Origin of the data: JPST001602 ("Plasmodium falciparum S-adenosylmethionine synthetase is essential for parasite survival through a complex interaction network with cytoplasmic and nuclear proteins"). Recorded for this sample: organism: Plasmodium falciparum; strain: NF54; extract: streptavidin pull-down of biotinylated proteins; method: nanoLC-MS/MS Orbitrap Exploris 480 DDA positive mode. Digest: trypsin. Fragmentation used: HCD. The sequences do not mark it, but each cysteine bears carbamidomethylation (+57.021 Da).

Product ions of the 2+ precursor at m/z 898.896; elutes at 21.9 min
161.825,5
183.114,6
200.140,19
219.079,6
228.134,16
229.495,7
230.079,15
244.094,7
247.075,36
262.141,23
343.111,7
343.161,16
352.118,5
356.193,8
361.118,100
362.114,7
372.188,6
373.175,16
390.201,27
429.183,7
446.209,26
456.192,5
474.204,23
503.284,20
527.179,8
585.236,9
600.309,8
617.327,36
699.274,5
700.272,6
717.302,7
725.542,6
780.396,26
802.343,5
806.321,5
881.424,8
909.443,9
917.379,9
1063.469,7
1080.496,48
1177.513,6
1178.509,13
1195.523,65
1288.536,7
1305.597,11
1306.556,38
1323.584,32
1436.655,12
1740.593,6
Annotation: 262.14 is y2+ +DK, 390.20 is y3+ +Q, 503.28 is y4+ +L, 617.33 is y5+ +N, 780.40 is y6+ +Y, 909.44 is y7+ +E, 1080.50 is y9+ +GN, 1195.52 is y10+ +D, 1323.58 is y11+ +Q, 1436.66 is y12+ +L, 247.08 is b2+ +MD, 361.12 is b3+ +N, 474.20 is b4+ +L, 372.19 is y3-H2O+, 373.18 is y3-NH3+, 446.21 is y7-H2O++, 1063.47 is y9-NH3+, 1177.51 is y10-H2O+, 1178.51 is y10-NH3+, 1306.56 is y11-NH3+, 343.11 is b3-H2O+, 456.19 is b4-H2O+, 585.24 is b5-NH3+, 699.27 is b6-H2O+, 219.08 is a2+, 200.14 is internal NL-CO, 228.13 is internal NL, 230.08 is internal DN, 244.09 is internal QD, 343.16 is internal DNL, 356.19 is internal NLQ
Candidate sequences:
1. MDNLQDGNEYNLQDK: high, 99%
Modifications: none
Bonds covered: 11 of 14
Observed mass: 1795.777 Da